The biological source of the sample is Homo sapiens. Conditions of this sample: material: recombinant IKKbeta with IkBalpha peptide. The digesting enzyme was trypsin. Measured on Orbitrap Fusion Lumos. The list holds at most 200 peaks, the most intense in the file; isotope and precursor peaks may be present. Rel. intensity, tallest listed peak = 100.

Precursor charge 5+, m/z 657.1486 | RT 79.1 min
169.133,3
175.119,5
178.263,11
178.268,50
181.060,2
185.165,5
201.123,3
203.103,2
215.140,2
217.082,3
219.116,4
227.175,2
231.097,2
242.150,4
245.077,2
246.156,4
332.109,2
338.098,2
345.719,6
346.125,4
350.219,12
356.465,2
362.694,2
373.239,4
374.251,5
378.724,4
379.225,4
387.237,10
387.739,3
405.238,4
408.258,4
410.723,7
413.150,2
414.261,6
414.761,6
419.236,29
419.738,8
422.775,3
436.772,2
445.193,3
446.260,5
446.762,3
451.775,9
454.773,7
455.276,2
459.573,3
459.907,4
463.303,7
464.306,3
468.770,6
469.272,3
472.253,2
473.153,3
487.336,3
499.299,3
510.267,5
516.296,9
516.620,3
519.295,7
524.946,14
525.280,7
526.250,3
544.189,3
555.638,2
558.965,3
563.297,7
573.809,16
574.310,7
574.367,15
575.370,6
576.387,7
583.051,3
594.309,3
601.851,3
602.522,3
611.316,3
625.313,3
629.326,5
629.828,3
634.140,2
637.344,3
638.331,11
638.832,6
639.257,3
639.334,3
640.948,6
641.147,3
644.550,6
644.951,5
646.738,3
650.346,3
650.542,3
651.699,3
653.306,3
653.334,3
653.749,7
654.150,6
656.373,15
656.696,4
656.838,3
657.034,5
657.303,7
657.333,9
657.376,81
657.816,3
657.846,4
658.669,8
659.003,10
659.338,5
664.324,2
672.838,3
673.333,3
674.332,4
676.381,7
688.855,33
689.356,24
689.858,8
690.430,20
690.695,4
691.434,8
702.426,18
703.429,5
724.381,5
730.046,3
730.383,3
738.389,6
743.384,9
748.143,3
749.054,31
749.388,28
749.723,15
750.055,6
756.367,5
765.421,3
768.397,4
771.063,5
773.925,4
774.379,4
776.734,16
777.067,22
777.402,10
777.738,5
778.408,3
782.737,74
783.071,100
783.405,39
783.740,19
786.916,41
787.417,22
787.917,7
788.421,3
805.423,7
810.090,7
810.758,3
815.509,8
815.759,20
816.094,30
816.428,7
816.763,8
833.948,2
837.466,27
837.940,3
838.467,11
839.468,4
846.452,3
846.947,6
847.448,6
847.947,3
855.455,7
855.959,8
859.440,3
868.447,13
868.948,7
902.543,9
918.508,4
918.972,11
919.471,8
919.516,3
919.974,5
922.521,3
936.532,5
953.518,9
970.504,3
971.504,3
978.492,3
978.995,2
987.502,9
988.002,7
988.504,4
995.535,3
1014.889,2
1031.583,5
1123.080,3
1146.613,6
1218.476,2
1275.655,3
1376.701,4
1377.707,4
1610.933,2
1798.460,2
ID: LVHILNM(ox)VTGTIHTYPVTEDESLQSLKAR
Match probability: 99%
Modifications: oxidation on M7; Molecular formula: C144H237N39O46S; Monoisotopic mass: 3280.7126 Da; Precursor error: -1.8 ppm; Intensity explained: 65%; Bond coverage: 25 of 28; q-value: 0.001; Precursor neutral mass: 3280.707 Da
Labelled peaks: y1 175.119, y2 246.156, y3 374.251, y4 487.336, y5 574.367, y6 702.426, y7 815.509, y7++ 408.258, y8 902.543, y8++ 451.775, y9 1031.583, y9++ 516.296, y10 1146.613, y10++ 573.809, y11 1275.655, y11++ 638.331, y12 1376.701, y12++ 688.855, y12+++ 459.573, y13++ 738.389, y14++ 786.916, y14+++ 524.946, y15++ 868.447, y16++ 918.972, y17++ 987.502, y19+++ 730.046, y20++ 1123.080, y20+++ 749.054, y21+++ 782.737, y22+++ 815.759, b3 350.219, b4 463.303, b5 576.387, b6 690.430, b6++ 345.719, b7 837.466, b7++ 419.236, b8 936.532, b8++ 468.770, b9++ 519.295, b14++ 773.925, b15++ 855.455, b17++ 953.518, y11-H2O++ 629.326, y15-H2O++ 859.440, y17-H2O++ 978.492, b7-NH3++ 410.723, b15-H2O++ 846.452, b15-NH3++ 846.947, b18-NH3++ 995.535, a2 185.165, p-NH3^5 653.749, internal-VT 201.123, internal-TE-CO 203.103, internal-TI 215.140, internal-ES 217.082, internal-IL 227.175, internal-TE 231.097, internal-LQ 242.150, internal-ED 245.077, internal-DES 332.109, internal-TED 346.125, internal-VTED 445.193, b7++ isotope 419.738, y12+++ isotope 459.907, b4 isotope 464.306, b8++ isotope 469.272, y14+++ isotope 525.280, y10++ isotope 574.310, y5 isotope 575.370, y11-H2O++ isotope 629.828, y11++ isotope 638.832, y11++ 2nd isotope 639.334, y12++ isotope 689.356, y12++ 2nd isotope 689.858, b6 isotope 691.434, y6 isotope 703.429, y19+++ isotope 730.383, y20+++ isotope 749.388, y20+++ 2nd isotope 749.723, y20+++ 3rd isotope 750.055, y21+++ isotope 783.071, y21+++ 2nd isotope 783.405, y21+++ 3rd isotope 783.740, y14++ isotope 787.417, y14++ 2nd isotope 787.917, y14++ 3rd isotope 788.421, y22+++ isotope 816.094, y22+++ 2nd isotope 816.428, y22+++ 3rd isotope 816.763, b7 isotope 838.467, b7 2nd isotope 839.468, b15-NH3++ isotope 847.448, b15-NH3++ 2nd isotope 847.947, b15++ isotope 855.959, y15++ isotope 868.948, y16++ isotope 919.471, y16++ 2nd isotope 919.974, y17-H2O++ isotope 978.995, y17++ isotope 988.002, y17++ 2nd isotope 988.504, y12 isotope 1377.707